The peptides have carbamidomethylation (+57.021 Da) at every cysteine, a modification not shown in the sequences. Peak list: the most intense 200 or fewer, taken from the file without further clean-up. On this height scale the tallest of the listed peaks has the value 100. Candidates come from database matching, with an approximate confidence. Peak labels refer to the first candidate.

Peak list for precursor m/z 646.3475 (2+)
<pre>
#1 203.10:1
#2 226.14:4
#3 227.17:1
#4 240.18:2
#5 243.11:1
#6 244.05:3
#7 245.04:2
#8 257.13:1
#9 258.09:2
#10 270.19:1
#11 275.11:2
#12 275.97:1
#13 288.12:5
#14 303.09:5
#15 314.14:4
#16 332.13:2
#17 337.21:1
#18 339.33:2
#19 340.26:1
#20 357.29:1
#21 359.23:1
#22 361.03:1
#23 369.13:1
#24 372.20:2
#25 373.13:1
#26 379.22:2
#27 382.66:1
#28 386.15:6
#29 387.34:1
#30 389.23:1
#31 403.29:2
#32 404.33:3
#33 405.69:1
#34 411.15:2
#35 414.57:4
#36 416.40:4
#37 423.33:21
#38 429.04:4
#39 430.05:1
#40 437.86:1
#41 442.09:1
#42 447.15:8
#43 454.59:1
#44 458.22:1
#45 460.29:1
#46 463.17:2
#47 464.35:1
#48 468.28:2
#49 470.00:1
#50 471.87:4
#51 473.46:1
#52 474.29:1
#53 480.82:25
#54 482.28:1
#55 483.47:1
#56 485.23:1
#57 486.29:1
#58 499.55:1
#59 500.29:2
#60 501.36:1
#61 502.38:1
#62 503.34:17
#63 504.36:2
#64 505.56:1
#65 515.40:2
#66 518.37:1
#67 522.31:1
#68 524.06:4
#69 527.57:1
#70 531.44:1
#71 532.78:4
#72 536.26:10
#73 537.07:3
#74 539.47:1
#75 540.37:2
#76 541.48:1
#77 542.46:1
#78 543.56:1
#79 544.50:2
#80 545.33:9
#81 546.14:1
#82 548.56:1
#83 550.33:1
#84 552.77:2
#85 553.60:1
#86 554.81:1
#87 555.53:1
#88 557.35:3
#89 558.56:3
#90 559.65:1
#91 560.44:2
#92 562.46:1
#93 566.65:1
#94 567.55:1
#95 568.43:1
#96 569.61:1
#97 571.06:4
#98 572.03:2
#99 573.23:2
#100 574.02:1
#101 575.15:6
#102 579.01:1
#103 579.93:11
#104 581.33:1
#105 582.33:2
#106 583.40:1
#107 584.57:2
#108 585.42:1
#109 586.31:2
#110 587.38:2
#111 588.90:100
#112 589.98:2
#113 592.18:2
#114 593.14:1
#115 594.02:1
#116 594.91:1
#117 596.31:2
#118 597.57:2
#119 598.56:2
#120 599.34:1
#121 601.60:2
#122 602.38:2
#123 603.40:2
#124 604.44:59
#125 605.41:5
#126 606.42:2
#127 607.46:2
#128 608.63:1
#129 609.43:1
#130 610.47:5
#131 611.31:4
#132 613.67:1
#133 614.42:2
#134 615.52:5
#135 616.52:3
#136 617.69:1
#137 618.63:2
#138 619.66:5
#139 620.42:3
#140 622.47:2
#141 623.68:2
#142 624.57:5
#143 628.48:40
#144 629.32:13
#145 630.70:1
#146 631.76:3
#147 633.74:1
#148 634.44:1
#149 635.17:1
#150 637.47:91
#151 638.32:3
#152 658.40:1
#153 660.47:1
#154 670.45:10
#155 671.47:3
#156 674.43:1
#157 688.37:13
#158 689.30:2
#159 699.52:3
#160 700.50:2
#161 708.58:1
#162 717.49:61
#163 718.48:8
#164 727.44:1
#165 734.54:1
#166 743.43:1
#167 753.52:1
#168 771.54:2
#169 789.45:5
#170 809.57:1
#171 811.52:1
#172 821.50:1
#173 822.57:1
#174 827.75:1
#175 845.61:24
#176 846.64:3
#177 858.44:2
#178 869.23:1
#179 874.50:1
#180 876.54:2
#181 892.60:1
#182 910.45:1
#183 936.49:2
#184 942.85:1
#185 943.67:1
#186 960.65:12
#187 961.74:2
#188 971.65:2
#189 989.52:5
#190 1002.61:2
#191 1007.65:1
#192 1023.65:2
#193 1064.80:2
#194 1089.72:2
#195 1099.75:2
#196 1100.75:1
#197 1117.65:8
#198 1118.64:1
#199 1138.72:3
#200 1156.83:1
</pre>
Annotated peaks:
416.40 → y3
503.34 → y4
604.44 → y5
717.49 → y6
845.61 → y7
423.33 → y7^2+
960.65 → y8
480.82 → y8^2+
1089.72 → y9
545.33 → y9^2+
588.90 → y10^2+
332.13 → b3
447.15 → b4
688.37 → b6
789.45 → b7
989.52 → b9
1117.65 → b10
587.38 → y5-NH3
699.52 → y6-H2O
536.26 → y9-H2O^2+
579.93 → y10-H2O^2+
314.14 → b3-H2O
557.35 → b5-H2O
670.45 → b6-H2O
858.44 → b8-H2O
637.47 → prec-H2O^2+
504.36 → y4 isotope
605.41 → y5 isotope
689.30 → b6 isotope
718.48 → y6 isotope
846.64 → y7 isotope
961.74 → y8 isotope
1118.64 → b10 isotope
Sequence: DSEDKLTSIKR
Chance of being right: 0.99
Mods: none; Chemical formula: C53H94N16O21; Calculated monoisotopic mass: 1290.6779 Da; Error: +1.9 ppm; Intensity explained: 61%; Bonds covered: 10 of 10; Organism: Staphylococcus aureus; Order not fixed by the main ion series: none

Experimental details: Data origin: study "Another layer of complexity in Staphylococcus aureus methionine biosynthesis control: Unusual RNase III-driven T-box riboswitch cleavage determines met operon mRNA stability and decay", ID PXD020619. This sample is of Staphylococcus aureus subsp. aureus str. Newman origin. Digestion: trypsin. The method of fragmentation was CID. Fragment masses are of low resolution, good to about 0.5 m/z.